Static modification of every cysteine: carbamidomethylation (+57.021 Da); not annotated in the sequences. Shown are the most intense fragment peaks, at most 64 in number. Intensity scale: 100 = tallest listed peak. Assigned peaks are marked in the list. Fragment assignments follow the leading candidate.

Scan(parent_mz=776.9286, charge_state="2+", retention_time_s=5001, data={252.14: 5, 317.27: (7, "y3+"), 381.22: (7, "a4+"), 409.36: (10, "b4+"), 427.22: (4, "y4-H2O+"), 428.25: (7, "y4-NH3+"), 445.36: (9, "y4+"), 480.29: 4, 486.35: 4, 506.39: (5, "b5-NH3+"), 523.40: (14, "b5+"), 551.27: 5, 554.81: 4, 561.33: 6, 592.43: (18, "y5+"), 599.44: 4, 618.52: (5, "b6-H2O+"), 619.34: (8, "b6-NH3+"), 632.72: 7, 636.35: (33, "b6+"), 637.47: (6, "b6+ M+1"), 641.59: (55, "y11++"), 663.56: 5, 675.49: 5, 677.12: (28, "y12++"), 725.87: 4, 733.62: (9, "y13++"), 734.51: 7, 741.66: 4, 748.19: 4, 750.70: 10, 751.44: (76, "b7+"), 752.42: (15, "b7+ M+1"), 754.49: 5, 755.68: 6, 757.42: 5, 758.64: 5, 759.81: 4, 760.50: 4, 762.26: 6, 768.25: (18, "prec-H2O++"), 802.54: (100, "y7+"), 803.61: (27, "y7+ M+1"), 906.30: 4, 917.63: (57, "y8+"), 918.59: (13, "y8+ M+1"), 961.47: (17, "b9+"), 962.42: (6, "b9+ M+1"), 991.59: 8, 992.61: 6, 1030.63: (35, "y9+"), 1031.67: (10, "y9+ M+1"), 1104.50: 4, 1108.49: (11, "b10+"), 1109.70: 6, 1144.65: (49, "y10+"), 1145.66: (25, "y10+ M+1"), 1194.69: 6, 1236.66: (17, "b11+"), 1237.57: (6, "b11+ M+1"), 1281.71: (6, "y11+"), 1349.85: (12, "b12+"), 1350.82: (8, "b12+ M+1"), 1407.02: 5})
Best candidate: SLAHNIDPIFQIGK [99%]
Modifications: none
Theoretical neutral mass: 1551.8409 Da
Precursor mass error: +1.1 ppm
Share of listed intensity explained: 83%
From protein: Uncharacterized protein (NWMN_1497, A0A0H3K8F9)
Residues: 12-25

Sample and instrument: Sample origin: Staphylococcus aureus subsp. aureus str. Newman. Experimental condition: strain: Newman; material: cells; medium: chemically defined medium without methionine; treatment: methionine addition after methionine deprivation; dose: 10 mM methionine; time: 60 min after methionine addition; method: Orbitrap Elite, label-free. Proteins were subjected to digestion with trypsin. How were the ions fragmented? By CID. MS2 resolution: low (0.5 m/z tolerance).